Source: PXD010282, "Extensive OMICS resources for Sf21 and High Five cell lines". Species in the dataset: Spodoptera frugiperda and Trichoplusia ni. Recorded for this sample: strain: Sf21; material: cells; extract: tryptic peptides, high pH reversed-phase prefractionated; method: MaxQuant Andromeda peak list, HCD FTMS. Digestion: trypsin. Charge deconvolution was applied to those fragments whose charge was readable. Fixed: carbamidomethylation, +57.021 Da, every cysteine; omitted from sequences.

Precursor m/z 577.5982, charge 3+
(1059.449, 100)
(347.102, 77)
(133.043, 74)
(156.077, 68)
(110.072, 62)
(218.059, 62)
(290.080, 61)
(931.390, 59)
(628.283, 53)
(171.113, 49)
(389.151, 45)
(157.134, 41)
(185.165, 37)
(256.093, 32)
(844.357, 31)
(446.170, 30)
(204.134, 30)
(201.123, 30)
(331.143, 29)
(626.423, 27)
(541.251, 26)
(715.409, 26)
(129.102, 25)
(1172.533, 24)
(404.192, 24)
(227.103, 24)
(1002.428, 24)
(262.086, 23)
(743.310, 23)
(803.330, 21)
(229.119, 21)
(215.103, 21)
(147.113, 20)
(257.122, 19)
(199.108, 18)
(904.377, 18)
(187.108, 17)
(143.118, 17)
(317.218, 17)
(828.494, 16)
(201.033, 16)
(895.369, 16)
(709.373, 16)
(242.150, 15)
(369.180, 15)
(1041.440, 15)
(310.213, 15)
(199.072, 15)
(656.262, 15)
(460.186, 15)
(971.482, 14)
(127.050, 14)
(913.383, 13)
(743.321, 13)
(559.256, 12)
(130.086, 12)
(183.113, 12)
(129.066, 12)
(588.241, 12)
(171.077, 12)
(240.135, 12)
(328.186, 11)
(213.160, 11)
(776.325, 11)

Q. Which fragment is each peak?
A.
ion	m/z
y1 +H	156.077
y2 +T	257.122
y2 2+	129.066
y3 +F	404.192
y4 +H	541.251
y5 +S	628.283
y6 +D	743.310
y7 +T	844.357
y8 +S	931.390
y9 +A	1002.428
y10 +G	1059.449
y11 +I	1172.533
b2 +IG	171.113
b3 +C	331.143
b4 +E	460.186
b5 +V	559.256
y8-H2O	913.383
y10-H2O	1041.440
a2	143.118
int IGA	242.150
int GCE	347.102
int CEV	389.151
int GCEV	446.170
imm. H	110.072
imm. C(cam)	133.043

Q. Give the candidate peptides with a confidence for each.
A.
- IGCEVIGASTDSHFTH [99%]